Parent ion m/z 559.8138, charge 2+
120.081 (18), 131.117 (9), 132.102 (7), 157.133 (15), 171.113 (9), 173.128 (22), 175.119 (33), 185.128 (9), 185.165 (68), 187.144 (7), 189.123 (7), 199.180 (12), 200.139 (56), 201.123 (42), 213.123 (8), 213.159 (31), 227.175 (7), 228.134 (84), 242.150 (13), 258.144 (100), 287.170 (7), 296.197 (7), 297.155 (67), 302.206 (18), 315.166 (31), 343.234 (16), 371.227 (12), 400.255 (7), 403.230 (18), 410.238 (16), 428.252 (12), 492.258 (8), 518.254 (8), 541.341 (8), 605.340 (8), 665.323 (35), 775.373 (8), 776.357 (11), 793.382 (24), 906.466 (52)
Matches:
1. VILQFDLDR (99%)
Chemical formula: C51H83N13O15; Calculated mass: 1117.6132 Da; Intensity explained: 33%; Backbone bonds with an ion: 6 of 8; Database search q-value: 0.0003; Neutral mass: 1117.613 Da
Peaks accounted for:
120.081 18 immonium F
131.117 9 ?
132.102 7 ?
157.133 15 ?
171.113 9 ?
173.128 22 ?
175.119 33 y1+
185.128 9 ?
185.165 68 a2+
187.144 7 ?
189.123 7 ?
199.180 12 ?
200.139 56 ?
201.123 42 ?
213.123 8 ?
213.159 31 b2+
227.175 7 ?
228.134 84 ?
242.150 13 ?
258.144 100 ?
287.170 7 ?
296.197 7 ?
297.155 67 ?
302.206 18 ?
315.166 31 ?
343.234 16 ?
371.227 12 ?
400.255 7 ?
403.230 18 y3+
410.238 16 ?
428.252 12 ?
492.258 8 ?
518.254 8 y4+
541.341 8 ?
605.340 8 ?
665.323 35 y5+
775.373 8 y6-H2O+
776.357 11 y6-NH3+
793.382 24 y6+
906.466 52 y7+

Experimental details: Protein cleavage by trypsin. These are HCD spectra acquired on Q Exactive.